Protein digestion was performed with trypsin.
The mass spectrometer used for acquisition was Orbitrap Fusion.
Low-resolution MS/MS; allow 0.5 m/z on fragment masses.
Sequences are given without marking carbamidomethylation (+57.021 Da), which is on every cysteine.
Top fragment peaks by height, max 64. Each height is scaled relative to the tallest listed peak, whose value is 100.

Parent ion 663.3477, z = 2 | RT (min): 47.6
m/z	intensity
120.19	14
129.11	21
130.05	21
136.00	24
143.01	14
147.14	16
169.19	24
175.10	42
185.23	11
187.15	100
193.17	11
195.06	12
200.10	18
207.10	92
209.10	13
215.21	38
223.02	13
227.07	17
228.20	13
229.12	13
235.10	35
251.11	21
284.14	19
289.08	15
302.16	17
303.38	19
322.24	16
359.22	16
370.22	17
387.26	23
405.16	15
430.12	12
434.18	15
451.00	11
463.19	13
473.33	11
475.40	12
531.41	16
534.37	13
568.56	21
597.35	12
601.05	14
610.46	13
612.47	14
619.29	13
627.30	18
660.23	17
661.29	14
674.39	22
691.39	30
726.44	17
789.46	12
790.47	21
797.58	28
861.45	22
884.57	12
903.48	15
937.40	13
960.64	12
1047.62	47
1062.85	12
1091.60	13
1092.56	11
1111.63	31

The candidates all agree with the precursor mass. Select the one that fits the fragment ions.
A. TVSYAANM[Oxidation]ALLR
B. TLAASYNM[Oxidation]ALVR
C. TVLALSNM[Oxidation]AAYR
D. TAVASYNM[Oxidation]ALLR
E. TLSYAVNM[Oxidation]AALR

Option E.

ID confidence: 99%
Explained peaks: [(175.10, "y1"), (359.22, "y3"), (691.39, "y6"), (790.47, "y7"), (861.45, "y8"), (1111.63, "y10"), (215.21, "b2"), (302.16, "b3"), (674.39, "y6-NH3"), (284.14, "b3-H2O"), (187.15, "a2"), (136.00, "imm Y")]